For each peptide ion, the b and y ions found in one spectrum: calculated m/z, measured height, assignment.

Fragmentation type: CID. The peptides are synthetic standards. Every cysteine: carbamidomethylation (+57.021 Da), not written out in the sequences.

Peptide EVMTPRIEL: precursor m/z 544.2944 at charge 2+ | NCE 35
```text
229.118 (7) "b2",
261.145 (2) "y2",
314.195 (3) "y5²⁺",
360.159 (3) "b3",
364.719 (3) "y6²⁺",
374.229 (4) "y3",
430.239 (10) "y7²⁺",
461.206 (7) "b4",
478.747 (13) "b8²⁺",
479.773 (6) "y8²⁺",
530.330 (4) "y4",
627.382 (100) "y5",
728.430 (17) "y6",
827.444 (2) "b7",
859.471 (17) "y7",
956.487 (2) "b8"
```

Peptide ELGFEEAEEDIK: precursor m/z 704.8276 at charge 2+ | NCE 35
```text
243.134 (4) "b2",
260.197 (12) "y2",
300.155 (2) "b3",
375.224 (14) "y3",
447.224 (5) "b4",
504.266 (35) "y4",
555.253 (7) "y9²⁺",
576.266 (7) "b5",
583.764 (11) "y10²⁺",
633.309 (38) "y5",
640.306 (3) "y11²⁺",
776.346 (5) "b7",
833.389 (82) "y7",
905.389 (4) "b8",
962.431 (100) "y8",
1034.431 (4) "b9",
1109.500 (9) "y9",
1149.458 (12) "b10",
1166.521 (43) "y10",
1262.542 (9) "b11"
```

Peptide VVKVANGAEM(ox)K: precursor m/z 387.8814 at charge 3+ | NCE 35
```text
199.144 (10) "b2",
247.618 (1) "y4²⁺",
276.128 (2) "y5²⁺",
294.148 (4) "y2",
306.197 (1) "b6²⁺",
333.150 (1) "y6²⁺",
368.668 (2) "y7²⁺",
370.227 (5) "b8²⁺",
423.191 (6) "y3",
426.307 (4) "b4",
434.748 (2) "b9²⁺",
482.250 (100) "y9²⁺",
494.228 (3) "y4",
497.345 (2) "b5",
508.266 (1) "b10²⁺",
531.784 (21) "y10²⁺",
551.249 (5) "y5",
611.388 (1) "b6"
```

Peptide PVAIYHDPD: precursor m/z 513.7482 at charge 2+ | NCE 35
```text
197.128 (22) "b2",
231.098 (43) "y2",
242.095 (2) "y4²⁺",
268.166 (19) "b3",
341.190 (1) "b6²⁺",
346.124 (9) "y3",
380.169 (2) "y6²⁺",
381.250 (10) "b4",
398.703 (12) "b7²⁺",
415.688 (6) "y7²⁺",
447.229 (8) "b8²⁺",
465.222 (3) "y8²⁺",
483.183 (19) "y4",
544.313 (8) "b5",
646.247 (32) "y5",
681.372 (14) "b6",
759.331 (21) "y6",
796.399 (73) "b7",
830.368 (100) "y7",
929.436 (9) "y8"
```